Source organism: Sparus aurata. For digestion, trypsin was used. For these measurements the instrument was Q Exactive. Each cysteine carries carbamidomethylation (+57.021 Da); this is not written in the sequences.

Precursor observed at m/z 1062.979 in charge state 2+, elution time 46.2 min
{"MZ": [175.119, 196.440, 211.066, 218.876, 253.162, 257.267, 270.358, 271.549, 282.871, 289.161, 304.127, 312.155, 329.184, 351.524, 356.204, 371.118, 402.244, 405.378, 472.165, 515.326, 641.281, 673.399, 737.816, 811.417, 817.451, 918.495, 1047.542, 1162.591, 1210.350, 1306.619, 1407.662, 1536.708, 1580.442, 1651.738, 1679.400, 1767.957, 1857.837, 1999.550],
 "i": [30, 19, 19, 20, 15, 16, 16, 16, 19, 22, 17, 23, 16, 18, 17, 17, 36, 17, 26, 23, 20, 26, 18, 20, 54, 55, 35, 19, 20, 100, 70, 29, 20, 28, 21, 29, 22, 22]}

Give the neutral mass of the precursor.
It is 2123.943 Da, since (m/z − 1.00728) × 2 gives that value.

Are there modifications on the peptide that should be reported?
No, nothing to report.

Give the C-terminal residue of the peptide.
Arginine, R.

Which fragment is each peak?
y1 +R at 175.119, y2 +N at 289.161, y3 +L at 402.244, y4 +L at 515.326, y6 +GT at 673.399, y8 +GS at 817.451, y9 +T at 918.495, y10 +E at 1047.542, y13 +GSD at 1306.619, y14 +T at 1407.662, y15 +E at 1536.708, y16 +D at 1651.738, b3-H2O at 312.155

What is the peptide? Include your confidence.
{"VTEGSDETGSDETGSGTLLNR": 0.99}

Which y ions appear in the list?
y1, y2, y3, y4, y6, y8, y9, y10, y13, y14, y15 and y16.

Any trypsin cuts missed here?
No, none.